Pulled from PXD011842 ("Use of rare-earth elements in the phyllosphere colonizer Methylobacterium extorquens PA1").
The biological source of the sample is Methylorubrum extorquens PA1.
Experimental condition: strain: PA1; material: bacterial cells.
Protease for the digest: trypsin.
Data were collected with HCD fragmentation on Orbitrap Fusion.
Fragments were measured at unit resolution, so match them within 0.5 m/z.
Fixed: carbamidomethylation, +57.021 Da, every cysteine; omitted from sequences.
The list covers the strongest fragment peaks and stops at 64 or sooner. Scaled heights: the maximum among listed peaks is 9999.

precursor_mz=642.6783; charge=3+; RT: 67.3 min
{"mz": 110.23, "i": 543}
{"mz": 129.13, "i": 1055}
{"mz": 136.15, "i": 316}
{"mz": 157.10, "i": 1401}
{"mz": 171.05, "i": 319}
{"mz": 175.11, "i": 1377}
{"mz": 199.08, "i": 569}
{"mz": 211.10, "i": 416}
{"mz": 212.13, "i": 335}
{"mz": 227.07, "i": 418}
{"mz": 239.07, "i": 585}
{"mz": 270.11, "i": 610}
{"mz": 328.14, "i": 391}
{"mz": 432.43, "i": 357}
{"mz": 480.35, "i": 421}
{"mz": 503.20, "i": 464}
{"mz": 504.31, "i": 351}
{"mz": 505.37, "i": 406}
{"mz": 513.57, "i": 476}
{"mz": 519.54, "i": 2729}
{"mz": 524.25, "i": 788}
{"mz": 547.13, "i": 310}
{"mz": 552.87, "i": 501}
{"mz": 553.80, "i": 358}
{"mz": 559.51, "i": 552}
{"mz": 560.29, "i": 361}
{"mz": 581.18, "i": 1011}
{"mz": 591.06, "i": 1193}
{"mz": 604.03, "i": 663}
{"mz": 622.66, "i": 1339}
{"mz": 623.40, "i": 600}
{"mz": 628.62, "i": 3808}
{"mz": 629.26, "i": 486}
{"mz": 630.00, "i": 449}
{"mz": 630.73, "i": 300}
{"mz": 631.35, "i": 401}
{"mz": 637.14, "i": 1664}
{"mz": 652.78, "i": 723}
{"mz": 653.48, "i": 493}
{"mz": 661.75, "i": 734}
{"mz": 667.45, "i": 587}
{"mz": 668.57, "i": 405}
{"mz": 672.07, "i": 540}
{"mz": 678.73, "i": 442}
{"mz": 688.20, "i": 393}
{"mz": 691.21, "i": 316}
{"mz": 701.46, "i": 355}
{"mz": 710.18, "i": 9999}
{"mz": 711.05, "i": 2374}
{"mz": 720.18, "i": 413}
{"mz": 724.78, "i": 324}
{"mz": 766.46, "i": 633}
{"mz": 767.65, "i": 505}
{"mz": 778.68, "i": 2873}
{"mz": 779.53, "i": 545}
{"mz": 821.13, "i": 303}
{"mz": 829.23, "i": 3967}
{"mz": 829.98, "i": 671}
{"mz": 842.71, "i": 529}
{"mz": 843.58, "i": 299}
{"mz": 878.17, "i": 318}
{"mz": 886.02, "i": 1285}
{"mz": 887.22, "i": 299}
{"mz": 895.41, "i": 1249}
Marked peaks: 175.11 (y(1) +R), 667.45 (y(5)), 766.46 (y(6) +V), 604.03 (y(10)++), 710.18 (y(12)++ +PD), 778.68 (y(13)++ +H), 519.54 (y(13)+++), 829.23 (y(14)++ +T), 591.06 (y(15)+++ +L), 157.10 (b(1) +(carb)-L), 270.11 (b(2) +L), 581.18 (b(10)++), 129.13 (a(1)), 136.15 (imm(Y))
Putative IDs:
  (carb)-LLTHPDRNGIVYTLDR, probability 85%
Mods: carbamylation on the N-terminus | Mass error: +0.6 ppm | Matched intensity: 47% | Bond coverage: 8 of 15 | Neutral mass: 1925.013 Da